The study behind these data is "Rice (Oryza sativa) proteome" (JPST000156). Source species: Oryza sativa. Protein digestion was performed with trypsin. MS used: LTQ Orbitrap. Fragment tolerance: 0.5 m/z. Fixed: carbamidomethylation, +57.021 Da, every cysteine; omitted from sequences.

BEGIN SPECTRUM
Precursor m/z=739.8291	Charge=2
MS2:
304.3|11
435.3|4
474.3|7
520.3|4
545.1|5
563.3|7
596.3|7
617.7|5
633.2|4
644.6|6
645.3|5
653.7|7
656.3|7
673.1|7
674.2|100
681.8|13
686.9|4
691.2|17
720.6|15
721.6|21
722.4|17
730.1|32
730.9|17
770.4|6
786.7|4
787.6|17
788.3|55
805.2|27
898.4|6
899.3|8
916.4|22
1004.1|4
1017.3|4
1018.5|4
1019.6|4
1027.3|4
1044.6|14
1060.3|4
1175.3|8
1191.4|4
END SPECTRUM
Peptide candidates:
1. TADFQQNPGTDER - firm
Chemical formula: C60H91N19O25 | Intensity explained: 63% | Backbone bonds with an ion: 9 of 12 | Neutral mass: 1477.644 Da
Identified fragments:
| m/z | ion |
|---|---|
| 304.3 | y2 |
| 520.3 | y4 |
| 674.2 | y6 |
| 788.3 | y7 |
| 916.4 | y8 |
| 1044.6 | y9 |
| 1191.4 | y10 |
| 596.3 | y10++ |
| 653.7 | y11++ |
| 435.3 | b4 |
| 563.3 | b5 |
| 691.2 | b6 |
| 805.2 | b7 |
| 1060.3 | b10 |
| 1175.3 | b11 |
| 656.3 | y6-H2O |
| 770.4 | y7-H2O |
| 898.4 | y8-H2O |
| 899.3 | y8-NH3 |
| 1027.3 | y9-NH3 |
| 545.1 | b5-H2O |